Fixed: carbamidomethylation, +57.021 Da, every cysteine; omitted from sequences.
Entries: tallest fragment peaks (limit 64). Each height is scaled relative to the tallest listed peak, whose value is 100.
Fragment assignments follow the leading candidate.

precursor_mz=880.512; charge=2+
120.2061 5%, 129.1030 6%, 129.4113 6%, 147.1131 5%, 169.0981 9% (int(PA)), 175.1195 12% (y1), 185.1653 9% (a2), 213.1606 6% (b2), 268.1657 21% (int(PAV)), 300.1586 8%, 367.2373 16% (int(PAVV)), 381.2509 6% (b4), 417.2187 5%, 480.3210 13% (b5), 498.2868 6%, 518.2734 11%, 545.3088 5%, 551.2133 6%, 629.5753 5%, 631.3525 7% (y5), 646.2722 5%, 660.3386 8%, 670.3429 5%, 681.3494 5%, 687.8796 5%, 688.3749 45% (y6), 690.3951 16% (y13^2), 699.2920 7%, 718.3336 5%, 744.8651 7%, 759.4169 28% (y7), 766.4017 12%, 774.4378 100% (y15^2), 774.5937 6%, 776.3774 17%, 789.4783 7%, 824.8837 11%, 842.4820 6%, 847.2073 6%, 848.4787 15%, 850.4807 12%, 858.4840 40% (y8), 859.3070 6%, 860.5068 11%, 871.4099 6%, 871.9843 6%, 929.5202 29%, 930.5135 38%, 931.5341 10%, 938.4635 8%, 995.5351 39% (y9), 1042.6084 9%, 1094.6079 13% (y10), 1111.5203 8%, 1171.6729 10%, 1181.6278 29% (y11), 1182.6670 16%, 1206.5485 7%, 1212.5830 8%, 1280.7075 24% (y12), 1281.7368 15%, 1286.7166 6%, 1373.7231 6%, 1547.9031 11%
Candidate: VLPAVVSVHVAGTQVQR
ID confidence: high, 99%
Theoretical neutral mass: 1759.0105 Da
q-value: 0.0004
Precursor neutral mass: 1759.009 Da

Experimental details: Protein digestion was performed with trypsin. Instrument = LTQ Orbitrap Elite; fragmentation = HCD.